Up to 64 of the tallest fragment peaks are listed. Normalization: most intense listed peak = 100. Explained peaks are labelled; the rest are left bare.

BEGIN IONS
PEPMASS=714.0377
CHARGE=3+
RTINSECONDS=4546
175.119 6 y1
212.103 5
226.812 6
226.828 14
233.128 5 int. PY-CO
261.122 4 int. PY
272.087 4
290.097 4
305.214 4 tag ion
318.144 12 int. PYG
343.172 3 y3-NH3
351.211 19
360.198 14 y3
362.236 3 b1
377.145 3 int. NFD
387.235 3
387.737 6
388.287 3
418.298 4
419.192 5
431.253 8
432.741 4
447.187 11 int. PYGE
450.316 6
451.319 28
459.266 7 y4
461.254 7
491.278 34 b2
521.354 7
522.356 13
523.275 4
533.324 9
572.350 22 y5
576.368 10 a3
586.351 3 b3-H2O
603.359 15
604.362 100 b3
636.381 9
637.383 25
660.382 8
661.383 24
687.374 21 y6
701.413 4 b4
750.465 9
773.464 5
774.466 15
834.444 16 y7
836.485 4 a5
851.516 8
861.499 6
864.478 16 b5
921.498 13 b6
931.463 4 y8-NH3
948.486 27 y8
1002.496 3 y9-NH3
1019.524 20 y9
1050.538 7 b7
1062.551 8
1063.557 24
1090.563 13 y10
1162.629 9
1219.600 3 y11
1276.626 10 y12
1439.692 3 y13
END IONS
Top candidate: (tmtpro)-GELPYGEAANFDLVGQR
Assignment confidence: 99%
Modifications: a TMTpro tag on the N-terminus
Error: -0.4 ppm
Neutral mass: 2139.091 Da

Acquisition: enzyme=trypsin. Which instrument? Orbitrap Fusion Lumos.